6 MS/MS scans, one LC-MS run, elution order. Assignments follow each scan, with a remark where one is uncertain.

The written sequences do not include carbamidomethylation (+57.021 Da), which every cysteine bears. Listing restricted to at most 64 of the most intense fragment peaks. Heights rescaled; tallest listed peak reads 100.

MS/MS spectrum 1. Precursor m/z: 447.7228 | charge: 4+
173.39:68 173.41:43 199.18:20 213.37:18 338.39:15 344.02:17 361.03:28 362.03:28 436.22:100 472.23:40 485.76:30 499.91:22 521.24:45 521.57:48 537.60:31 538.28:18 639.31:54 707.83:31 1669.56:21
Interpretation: LIM(ox)HCFVGGPEEARR
Chance of being right: 0.90
Also possible: -
Error: +0.8 ppm
Backbone bonds with an ion: 5 of 14
Assignments: y(8)^2+ 436.22, y(9)^2+ +V 485.76, y(11)^2+ +CF 639.31, y(12)^2+ +H 707.83, y(12)^3+ 472.23, y(13)^3+ +M(ox) 521.24, a(2) 199.18, y(13)^3+ isotope 521.57

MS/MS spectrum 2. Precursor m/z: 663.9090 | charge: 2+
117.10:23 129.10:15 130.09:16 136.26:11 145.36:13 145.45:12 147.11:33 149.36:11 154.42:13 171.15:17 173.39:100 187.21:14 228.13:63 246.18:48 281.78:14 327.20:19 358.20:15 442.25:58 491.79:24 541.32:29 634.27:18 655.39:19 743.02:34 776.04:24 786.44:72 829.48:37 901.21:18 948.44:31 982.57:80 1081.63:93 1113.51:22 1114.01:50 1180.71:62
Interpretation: RGTATVSLPVVVK
Chance of being right: 0.90
Also possible: -
Error: +0.3 ppm
Backbone bonds with an ion: 5 of 12
Assignments: y(1) +K 147.11, y(2) +V 246.18, b(8) 786.44, b(9)^2+ +P 442.25, b(10) +V 982.57, b(10)^2+ 491.79, b(11) +V 1081.63, b(11)^2+ 541.32, b(12) +V 1180.71, y(1)-18 129.10, y(1)-17 130.09, p-17^2+ 655.39

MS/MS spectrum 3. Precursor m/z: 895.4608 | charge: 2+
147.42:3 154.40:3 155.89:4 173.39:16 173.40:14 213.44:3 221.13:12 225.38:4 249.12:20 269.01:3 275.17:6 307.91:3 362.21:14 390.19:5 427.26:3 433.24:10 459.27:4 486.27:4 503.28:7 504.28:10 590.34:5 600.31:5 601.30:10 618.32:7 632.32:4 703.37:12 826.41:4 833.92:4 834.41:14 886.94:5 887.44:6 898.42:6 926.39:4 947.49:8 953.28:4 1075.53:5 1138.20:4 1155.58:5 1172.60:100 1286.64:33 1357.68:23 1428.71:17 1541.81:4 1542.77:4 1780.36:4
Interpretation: TFLAANPQLMAELDQK
Chance of being right: 0.99
Also possible: -
Error: -0.5 ppm
Backbone bonds with an ion: 12 of 15
Assignments: y(2) +QK 275.17, y(4) +LD 503.28, y(5) +E 632.32, y(6) +A 703.37, y(7) +M 834.41, y(8) +L 947.49, y(9) +Q 1075.53, y(10) +P 1172.60, y(11) +N 1286.64, y(12) +A 1357.68, y(13) +A 1428.71, y(14) +L 1541.81, b(2) +TF 249.12, b(3) +L 362.21, b(4) +A 433.24, b(5) +A 504.28, b(6) +N 618.32, y(10)-17 1155.58, b(5)-18 486.27, b(6)-18 600.31, b(6)-17 601.30, b(8)-17 826.41, a(2) 221.13, p-17^2+ 886.94, p-17^2+ isotope 887.44

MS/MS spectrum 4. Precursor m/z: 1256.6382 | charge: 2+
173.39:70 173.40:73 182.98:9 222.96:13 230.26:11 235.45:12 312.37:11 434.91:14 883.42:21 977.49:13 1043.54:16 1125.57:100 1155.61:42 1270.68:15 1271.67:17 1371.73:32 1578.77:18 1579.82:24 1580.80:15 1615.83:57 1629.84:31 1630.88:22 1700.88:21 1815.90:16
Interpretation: YVPISHDAPYLTPGGVLDVVDER
Chance of being right: 0.60
Also possible: -
Assignments: y(11) 1155.61, y(15) 1629.84, y(16) +A 1700.88, y(17) +D 1815.90, y(21)^2+ 1125.57, b(8) 883.42

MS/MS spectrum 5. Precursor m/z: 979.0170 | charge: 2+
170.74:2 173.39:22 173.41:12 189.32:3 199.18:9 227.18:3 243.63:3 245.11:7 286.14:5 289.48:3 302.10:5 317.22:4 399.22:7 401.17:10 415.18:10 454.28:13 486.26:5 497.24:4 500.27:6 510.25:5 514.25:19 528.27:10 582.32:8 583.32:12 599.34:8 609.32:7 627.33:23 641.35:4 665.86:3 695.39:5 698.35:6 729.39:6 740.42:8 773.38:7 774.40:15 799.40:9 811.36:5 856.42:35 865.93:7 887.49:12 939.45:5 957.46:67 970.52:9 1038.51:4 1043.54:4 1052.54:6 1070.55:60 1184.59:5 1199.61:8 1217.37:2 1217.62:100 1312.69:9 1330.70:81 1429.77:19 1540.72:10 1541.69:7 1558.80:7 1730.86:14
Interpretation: LLGDEVLFLTGTDEHGLK
Chance of being right: 0.99
Also possible: -
Error: -0.5 ppm
Backbone bonds with an ion: 13 of 17
Assignments: y(3) +GLK 317.22, y(4) +H 454.28, y(5) +E 583.32, y(6) +D 698.35, y(7) +T 799.40, y(8) +G 856.42, y(9) +T 957.46, y(10) +L 1070.55, y(11) +F 1217.62, y(12) +L 1330.70, y(13) +V 1429.77, y(14) +E 1558.80, y(16) +GD 1730.86, y(16)^2+ 865.93, b(2) +LL 227.18, b(4) +GD 399.22, b(5) +E 528.27, b(6) +V 627.33, b(7) +L 740.42, b(8) +F 887.49, y(9)-18 939.45, y(10)-18 1052.54, y(11)-18 1199.61, y(12)-18 1312.69, b(5)-18 510.25, a(2) 199.18, a(5) 500.27, a(6) 599.34, internal-LGD 286.14, internal-GDE 302.10, internal-GDEV 401.17, internal-LGDE 415.18

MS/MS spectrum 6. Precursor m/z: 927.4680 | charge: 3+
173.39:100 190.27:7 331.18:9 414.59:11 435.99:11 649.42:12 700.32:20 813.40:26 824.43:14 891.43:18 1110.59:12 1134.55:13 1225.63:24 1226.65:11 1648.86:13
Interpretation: SLQSFEQAIEPDPLDALLLTYSSDK
Chance of being right: 0.90
Also possible: -
Error: +0.6 ppm
Backbone bonds with an ion: 6 of 24
Assignments: y(6) 700.32, y(7) +L 813.40, y(10) +ALL 1110.59, y(11) +D 1225.63, y(15)^2+ 824.43, b(8) 891.43

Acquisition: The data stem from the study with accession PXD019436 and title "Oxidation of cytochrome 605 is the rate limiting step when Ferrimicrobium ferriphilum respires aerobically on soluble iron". This one is from Ferrimicrobium acidiphilum DSM 19497. Recorded for this sample: run type: fraction series; strain: DSM 19497; material: cells; fraction: basic reverse phase fraction 11. The peptides result from digestion with trypsin. The spectra come from Orbitrap Fusion, and fragmentation was by HCD.